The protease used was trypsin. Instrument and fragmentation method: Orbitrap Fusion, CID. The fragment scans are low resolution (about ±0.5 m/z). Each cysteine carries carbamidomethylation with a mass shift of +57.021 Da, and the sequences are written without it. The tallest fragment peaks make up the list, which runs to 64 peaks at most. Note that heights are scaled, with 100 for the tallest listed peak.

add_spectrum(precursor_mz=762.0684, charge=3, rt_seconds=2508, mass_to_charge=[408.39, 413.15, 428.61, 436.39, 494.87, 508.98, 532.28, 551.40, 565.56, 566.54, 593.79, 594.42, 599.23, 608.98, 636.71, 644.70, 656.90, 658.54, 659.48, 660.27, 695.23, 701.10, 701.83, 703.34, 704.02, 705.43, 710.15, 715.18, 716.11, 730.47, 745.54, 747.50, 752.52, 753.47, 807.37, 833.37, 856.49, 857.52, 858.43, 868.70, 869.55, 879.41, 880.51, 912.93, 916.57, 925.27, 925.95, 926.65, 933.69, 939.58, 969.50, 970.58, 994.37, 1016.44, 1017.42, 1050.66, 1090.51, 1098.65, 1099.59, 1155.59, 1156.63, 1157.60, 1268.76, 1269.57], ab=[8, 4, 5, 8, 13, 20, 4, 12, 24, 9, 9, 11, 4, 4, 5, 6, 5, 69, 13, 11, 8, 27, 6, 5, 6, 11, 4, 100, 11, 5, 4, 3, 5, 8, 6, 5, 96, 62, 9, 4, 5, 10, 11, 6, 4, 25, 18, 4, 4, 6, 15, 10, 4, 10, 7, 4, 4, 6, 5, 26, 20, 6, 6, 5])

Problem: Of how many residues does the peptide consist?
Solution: Length: 20 residues.

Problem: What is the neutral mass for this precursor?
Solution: 2283.183 Da, the result of (m/z minus 1.00728) times 3.

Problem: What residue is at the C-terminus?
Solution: Arginine, symbol R.

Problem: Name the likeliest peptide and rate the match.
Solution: ALNHPSMQHLGELPVQQQTR
Match probability: 0.99

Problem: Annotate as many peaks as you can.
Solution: 508.98: b9^2; 532.28: y4; 565.56: b10^2; 593.79: b11^2; 658.54: b12^2; 703.34: y12^2; 715.18: b13^2; 856.49: y7; 857.52: y7 iso1; 879.41: b8; 925.27: y16^2; 969.50: y8; 970.58: y8 iso1; 1016.44: b9; 1017.42: b9 iso1; 1050.66: y18^2; 1098.65: y9; 1099.59: y9 iso1; 1155.59: y10; 1156.63: y10 iso1; 1268.76: y11; 1269.57: y11 iso1

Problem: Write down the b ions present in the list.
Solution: b8, b9, b10, b11, b12 and b13.

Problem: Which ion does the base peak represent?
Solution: The identity of the m/z 715.18 peak is b13^2: the first 13 residues (ALNHPSMQHLGEL), charge 2+.